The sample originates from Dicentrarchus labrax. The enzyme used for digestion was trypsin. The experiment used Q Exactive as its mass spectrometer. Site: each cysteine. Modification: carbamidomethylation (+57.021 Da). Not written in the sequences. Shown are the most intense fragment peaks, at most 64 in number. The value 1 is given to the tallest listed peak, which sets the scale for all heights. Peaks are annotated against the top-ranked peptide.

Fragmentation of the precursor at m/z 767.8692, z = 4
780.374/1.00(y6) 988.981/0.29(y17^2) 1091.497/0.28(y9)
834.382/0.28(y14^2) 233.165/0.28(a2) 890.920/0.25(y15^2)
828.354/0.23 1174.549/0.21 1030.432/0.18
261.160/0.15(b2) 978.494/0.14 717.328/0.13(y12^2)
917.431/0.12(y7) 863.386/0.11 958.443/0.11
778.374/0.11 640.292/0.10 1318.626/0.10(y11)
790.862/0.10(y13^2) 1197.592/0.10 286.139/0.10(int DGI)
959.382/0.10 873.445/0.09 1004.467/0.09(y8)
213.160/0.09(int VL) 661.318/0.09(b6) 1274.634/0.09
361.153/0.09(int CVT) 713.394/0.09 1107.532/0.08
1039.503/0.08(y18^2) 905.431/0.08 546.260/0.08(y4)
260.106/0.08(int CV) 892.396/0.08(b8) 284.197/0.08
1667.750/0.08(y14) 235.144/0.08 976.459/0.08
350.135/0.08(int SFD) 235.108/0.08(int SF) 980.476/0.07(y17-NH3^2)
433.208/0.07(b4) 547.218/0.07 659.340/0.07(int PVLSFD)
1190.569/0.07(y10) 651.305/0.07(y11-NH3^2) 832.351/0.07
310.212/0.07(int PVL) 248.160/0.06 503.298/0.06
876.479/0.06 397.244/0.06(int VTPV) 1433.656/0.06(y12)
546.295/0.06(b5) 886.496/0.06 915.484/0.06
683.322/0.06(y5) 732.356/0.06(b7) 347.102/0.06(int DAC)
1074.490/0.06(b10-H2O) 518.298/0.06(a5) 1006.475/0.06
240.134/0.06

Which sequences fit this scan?
IFDGIDACVTPVLSFDQVSSHPHNQER
Confidence: near certain, 99%

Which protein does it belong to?
Alpha-methylacyl-CoA racemase (amacr, A0A8P4K8J6), residues 359 to 385.

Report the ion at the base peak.
Peak m/z 780.374 -> y6: the last 6 residues (PHNQER), charge 1+.